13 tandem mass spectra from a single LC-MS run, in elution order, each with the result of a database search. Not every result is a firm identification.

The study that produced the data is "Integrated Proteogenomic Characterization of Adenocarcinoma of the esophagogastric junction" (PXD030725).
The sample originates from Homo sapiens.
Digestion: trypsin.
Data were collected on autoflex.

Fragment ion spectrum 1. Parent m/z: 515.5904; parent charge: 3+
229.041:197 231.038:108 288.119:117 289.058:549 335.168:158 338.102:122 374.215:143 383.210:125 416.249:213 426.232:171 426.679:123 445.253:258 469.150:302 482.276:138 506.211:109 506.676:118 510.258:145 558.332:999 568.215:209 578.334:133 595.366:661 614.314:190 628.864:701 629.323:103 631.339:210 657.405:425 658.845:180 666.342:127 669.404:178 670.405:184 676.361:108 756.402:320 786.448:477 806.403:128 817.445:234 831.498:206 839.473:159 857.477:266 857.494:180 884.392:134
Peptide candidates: {"HC[Trioxidation]PTVQHVLVAHR": "40%"}
Matched peaks: b2 at 289.058, y3 at 383.210, y7^2+ at 416.249, internal PTVQ at 426.232, b4-H2O at 469.150, y4 at 482.276, b5-H2O at 568.215, y5-NH3 at 578.334, y5 at 595.366, y11^2+ at 628.864, y7 at 831.498

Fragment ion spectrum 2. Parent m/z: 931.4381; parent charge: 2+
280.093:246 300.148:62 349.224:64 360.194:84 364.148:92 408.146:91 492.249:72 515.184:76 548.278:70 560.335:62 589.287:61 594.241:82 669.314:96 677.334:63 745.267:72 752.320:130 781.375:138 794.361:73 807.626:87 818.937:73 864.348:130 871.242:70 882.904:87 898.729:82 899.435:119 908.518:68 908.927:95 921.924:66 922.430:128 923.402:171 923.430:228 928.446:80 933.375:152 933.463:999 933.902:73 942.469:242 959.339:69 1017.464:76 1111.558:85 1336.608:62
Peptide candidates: {"LDVYLSHNPAGTSVQNM[Oxidation]": "60%"}
Matched peaks: y2 at 280.093, y7 at 752.320, parent-H2O^2+ at 922.430, b8 at 942.469

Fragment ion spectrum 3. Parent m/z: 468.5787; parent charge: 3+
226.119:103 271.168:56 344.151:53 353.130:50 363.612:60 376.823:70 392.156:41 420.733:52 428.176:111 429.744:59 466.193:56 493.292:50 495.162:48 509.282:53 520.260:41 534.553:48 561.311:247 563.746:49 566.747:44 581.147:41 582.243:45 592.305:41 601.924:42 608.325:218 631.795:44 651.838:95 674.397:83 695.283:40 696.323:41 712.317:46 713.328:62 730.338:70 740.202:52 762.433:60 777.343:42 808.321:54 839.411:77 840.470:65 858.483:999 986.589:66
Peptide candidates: {"TSDNKPSLSWLR": "99%"}
Matched peaks: y7-H2O^2+ at 420.733, y7^2+ at 429.744, y4 at 561.311, y10^2+ at 608.325, y11^2+ at 651.838, y5 at 674.397, b7-H2O at 712.317, b7 at 730.338, y7-H2O at 840.470, y7 at 858.483, y8 at 986.589

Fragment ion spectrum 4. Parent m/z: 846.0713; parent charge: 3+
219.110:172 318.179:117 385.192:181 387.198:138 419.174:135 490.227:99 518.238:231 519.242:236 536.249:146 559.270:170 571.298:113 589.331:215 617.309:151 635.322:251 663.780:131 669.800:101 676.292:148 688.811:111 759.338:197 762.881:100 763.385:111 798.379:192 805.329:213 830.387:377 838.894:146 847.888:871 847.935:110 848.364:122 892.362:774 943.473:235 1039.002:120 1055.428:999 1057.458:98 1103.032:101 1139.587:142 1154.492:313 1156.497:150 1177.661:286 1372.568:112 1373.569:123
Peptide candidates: {"TETGATETVTPSEAPVLAAEPEADK with a sodium ion in place of a proton (+21.982 Da) (unlocalised)": "40%"}
Matched peaks: y5 at 559.270, y7 at 759.338, y8 at 830.387, y9 at 943.473, y20^2+ at 1039.002, y22^2+ at 1103.032, y11 at 1139.587

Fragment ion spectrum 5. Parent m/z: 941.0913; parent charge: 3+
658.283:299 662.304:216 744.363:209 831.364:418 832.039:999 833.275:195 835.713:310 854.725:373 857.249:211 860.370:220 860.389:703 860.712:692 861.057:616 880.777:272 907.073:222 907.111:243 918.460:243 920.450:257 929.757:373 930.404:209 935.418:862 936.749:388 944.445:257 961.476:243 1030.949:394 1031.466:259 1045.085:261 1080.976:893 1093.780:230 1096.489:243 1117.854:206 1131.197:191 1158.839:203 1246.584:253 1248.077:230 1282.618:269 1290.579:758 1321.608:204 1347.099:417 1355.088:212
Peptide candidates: no confident match

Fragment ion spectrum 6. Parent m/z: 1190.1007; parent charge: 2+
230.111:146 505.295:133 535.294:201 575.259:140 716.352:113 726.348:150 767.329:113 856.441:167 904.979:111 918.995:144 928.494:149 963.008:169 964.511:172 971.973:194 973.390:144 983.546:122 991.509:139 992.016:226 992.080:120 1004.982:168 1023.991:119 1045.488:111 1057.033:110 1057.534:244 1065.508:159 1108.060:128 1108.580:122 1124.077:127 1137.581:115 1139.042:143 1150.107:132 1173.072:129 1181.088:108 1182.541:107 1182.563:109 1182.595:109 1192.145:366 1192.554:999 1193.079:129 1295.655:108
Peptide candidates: {"LGQHVPTLHPTSEELTIAGMTF": "60%"}
Matched peaks: b5 at 535.294, b17-NH3^2+ at 918.995, b18^2+ at 963.008, b9 at 983.546, b19^2+ at 991.509, b19^2+ isotope at 992.016, b20^2+ at 1057.033, b20^2+ isotope at 1057.534, parent-H2O^2+ at 1181.088

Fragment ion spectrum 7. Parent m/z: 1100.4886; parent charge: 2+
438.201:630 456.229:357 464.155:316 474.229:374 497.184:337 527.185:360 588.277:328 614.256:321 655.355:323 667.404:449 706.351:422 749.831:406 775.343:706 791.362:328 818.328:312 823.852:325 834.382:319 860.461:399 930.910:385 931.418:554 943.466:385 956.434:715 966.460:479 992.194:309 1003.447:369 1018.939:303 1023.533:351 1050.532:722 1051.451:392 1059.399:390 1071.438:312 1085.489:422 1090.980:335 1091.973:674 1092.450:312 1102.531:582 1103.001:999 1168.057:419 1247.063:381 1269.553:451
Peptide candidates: {"AGLTMNDIDAFEFHEAFSGQ": "75%"}
Matched peaks: y4 at 438.201, b5-H2O at 456.229, b5 at 474.229, b6 at 588.277, y7 at 775.343, b9 at 931.418, b19-NH3^2+ at 1018.939, y9 at 1051.451, parent-NH3^2+ at 1091.973, y11 at 1269.553

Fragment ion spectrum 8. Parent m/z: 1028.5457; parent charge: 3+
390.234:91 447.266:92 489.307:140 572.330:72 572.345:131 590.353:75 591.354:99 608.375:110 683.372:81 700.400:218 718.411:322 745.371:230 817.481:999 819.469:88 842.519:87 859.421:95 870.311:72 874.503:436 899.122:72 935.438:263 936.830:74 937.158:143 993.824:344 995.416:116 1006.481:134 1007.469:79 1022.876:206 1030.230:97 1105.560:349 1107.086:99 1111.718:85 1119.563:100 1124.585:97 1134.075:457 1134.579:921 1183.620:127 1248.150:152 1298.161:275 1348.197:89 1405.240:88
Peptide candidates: {"YIIVTQVGPGPQILDDPC[Carbamidomethyl]AHLLGPDGLPK": "90%"}
Matched peaks: b3 at 390.234, b4 at 489.307, b5-H2O at 572.345, b5 at 590.353, y7 at 683.372, b6-H2O at 700.400, b6 at 718.411, y14^2+ at 745.371, b7 at 817.481, y16^2+ at 859.421, b8 at 874.503, parent-NH3^3+ at 1022.876, y21^2+ at 1105.560, y22^2+ at 1134.075, y22^2+ isotope at 1134.579, y23^2+ at 1183.620, y25^2+ at 1298.161

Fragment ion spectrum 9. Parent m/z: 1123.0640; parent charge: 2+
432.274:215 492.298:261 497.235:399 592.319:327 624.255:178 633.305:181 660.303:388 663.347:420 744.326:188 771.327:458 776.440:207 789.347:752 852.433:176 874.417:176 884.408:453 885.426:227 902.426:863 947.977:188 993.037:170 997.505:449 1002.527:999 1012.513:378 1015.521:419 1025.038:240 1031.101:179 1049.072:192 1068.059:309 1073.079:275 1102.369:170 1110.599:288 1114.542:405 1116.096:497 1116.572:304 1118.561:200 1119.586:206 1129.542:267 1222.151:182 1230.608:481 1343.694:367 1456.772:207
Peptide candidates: {"SVFYYEILNNPELAC[Carbamidomethyl]TLAK": "99%"}
Matched peaks: y4 at 432.274, b4 at 497.235, y5 at 592.319, b5 at 660.303, y6 at 663.347, b6-H2O at 771.327, y7 at 776.440, b6 at 789.347, b7-H2O at 884.408, b7 at 902.426, y16-NH3^2+ at 947.977, b8-H2O at 997.505, y9 at 1002.527, b8 at 1015.521, parent-NH3^2+ at 1114.542, y10 at 1116.572, b9 at 1129.542, y11 at 1230.608, y12 at 1343.694, y13 at 1456.772

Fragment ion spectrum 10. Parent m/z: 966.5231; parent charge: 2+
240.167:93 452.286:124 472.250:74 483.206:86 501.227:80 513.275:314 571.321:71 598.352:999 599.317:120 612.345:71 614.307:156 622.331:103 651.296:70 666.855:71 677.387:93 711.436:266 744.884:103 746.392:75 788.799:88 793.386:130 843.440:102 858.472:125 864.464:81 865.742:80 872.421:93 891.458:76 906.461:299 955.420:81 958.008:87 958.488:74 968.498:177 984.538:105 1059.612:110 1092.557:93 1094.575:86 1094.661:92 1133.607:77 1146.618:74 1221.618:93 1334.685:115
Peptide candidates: {"AAPENPGGVLSVELPGLLAQ": "90%"}
Matched peaks: internal PGLLA at 452.286, y6 at 598.352, y7 at 711.436, b9 at 793.386, b10 at 906.461, parent-NH3^2+ at 958.008, b12 at 1092.557, b14 at 1334.685

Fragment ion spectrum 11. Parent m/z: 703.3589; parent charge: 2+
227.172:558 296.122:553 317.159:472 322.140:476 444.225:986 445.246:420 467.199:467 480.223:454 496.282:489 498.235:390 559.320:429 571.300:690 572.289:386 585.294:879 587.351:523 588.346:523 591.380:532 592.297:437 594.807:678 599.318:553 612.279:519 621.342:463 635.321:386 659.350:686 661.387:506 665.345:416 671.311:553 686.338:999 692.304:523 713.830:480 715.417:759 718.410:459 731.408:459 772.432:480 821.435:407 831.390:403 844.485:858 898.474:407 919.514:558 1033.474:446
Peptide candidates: {"LIGQFGVGFYSAF": "50%", "IIGQFGVGFYSAF": "20%"}
Leucine and isoleucine cannot be told apart here.
Matched peaks (top candidate): b2 at 227.172, b5 at 559.320, b6-NH3 at 599.318, b7 at 715.417, b8 at 772.432, b9 at 919.514

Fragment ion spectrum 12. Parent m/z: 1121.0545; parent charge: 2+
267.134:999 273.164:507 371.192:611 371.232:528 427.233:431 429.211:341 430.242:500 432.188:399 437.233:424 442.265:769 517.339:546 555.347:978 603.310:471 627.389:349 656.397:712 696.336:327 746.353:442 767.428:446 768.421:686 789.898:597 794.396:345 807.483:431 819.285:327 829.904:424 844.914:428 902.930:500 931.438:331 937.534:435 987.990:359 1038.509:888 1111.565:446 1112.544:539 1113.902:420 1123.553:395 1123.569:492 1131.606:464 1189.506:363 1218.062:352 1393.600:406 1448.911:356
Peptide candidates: {"GTVLALTENNFDDTIAEGITF": "90%"}
Matched peaks: y2 at 267.134, internal IAEG at 371.192, b4 at 371.232, y4 at 437.233, b5 at 442.265, b6 at 555.347, b7 at 656.397, b8-H2O at 767.428, parent-NH3^2+ at 1112.544

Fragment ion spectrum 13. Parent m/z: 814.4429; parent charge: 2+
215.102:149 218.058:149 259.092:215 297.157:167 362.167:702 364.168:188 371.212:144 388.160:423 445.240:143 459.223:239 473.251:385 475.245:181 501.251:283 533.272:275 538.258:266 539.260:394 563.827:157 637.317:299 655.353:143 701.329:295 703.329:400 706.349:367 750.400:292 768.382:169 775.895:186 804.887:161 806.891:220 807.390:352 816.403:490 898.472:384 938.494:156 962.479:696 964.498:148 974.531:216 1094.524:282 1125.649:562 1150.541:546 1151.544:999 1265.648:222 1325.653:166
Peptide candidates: unknown